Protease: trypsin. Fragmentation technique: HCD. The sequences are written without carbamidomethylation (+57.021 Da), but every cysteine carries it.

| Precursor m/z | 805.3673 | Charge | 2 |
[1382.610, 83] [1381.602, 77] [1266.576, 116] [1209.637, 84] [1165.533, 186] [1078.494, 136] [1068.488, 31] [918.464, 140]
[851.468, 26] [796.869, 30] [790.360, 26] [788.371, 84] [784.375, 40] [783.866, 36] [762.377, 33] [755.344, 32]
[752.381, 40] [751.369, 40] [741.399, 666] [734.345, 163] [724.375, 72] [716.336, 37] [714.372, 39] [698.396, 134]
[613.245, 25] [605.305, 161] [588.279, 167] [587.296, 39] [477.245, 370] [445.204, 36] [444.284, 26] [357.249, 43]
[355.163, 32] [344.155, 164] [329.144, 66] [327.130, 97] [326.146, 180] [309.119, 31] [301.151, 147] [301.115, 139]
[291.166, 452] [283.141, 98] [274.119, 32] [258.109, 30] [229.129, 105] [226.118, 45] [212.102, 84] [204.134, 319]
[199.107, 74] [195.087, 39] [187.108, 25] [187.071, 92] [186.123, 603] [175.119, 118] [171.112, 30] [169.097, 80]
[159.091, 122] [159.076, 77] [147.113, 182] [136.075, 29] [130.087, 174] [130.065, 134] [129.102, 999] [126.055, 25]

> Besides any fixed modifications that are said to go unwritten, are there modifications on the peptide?
Yes. What should be reported: carbamylation on the N-terminus.

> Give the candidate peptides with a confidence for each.
1) [Carbamyl]-GKDTSCLAEQWSGK (99%)

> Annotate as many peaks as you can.
y1-H2O 129.102, y1-NH3 130.087, y1 147.113, imm(W) 159.091, y2-H2O 186.123, y2-NH3 187.108, y2 204.134, b2-NH3 212.102, b2 229.129, internal EQ 258.109, internal WS 274.119, y3 291.166, b3-H2O 326.146, b3-NH3 327.130, internal AEQ 329.144, b3 344.155, b4 445.204, y4 477.245, y5-H2O 587.296, y5-NH3 588.279, y5 605.305, y6-H2O 716.336, y6 734.345, y8 918.464, y9 1078.494, y10 1165.533, y11 1266.576, y12 1381.602, y12 13C 1382.610

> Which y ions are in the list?
y1, y2, y3, y4, y5, y6, y8, y9, y10, y11 and y12.

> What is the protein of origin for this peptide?
Protein canopy homolog 3 (CNPY3, Q9BT09), residues 201 to 214.

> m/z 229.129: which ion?
m/z 229.129: b2, the first 2 residues (GK), charge 1+.